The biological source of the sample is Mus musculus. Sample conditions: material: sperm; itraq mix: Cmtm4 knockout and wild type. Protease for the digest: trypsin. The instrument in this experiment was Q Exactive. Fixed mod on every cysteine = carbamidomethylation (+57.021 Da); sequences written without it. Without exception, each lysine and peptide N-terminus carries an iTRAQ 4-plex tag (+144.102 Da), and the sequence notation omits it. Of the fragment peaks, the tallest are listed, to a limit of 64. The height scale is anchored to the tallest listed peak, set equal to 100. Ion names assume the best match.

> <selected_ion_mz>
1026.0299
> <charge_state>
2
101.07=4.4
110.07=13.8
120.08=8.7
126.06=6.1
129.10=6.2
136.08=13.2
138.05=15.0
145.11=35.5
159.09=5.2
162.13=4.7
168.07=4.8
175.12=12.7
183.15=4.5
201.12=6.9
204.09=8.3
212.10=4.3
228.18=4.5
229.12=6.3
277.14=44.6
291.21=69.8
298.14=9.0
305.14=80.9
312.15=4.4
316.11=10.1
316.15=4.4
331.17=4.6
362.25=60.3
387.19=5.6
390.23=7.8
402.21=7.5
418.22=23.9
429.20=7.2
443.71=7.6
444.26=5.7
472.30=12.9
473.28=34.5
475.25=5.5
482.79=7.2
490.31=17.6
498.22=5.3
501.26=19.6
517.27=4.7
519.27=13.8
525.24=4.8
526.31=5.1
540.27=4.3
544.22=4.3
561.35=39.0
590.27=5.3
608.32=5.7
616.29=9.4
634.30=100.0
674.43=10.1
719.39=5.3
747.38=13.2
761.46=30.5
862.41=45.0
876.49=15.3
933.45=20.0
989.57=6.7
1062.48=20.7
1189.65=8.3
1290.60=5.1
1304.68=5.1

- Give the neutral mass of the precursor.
  The m/z less the proton mass (1.00728), all multiplied by 2, is 2050.045 Da.

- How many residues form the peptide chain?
  It has 16 residues.

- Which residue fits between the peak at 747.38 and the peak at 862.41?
  The distance between the peaks is 115.03, which fits the residue mass of aspartate (D), 115.03.

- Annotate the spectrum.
  291.21 -> y1 | 362.25 -> y2 | 490.31 -> y3 | 561.35 -> y4 | 674.43 -> y5 | 761.46 -> y6 | 876.49 -> y7 | 989.57 -> y8 | 1189.65 -> y10 | 1304.68 -> y11 | 305.14 -> b1 | 418.22 -> b2 | 519.27 -> b3 | 634.30 -> b4 | 747.38 -> b5 | 862.41 -> b6 | 933.45 -> b7 | 1062.48 -> b8 | 1290.60 -> b10 | 472.30 -> y3-H2O | 473.28 -> y3-NH3 | 501.26 -> b3-H2O | 616.29 -> b4-H2O | 277.14 -> a1 | 390.23 -> a2 | 719.39 -> a5 | 201.12 -> int. SL | 229.12 -> int. DL | 298.14 -> int. IDS-H2O | 316.11 -> int. DAE | 316.15 -> int. IDS | 387.19 -> int. DSLA | 429.20 -> int. LDAE | 101.07 -> imm. Q | 145.11 -> intact tag

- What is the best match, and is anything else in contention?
    CLTDLDAEIDSLAQAK 0.99

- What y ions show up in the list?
  y1, y2, y3, y4, y5, y6, y7, y8, y10 and y11.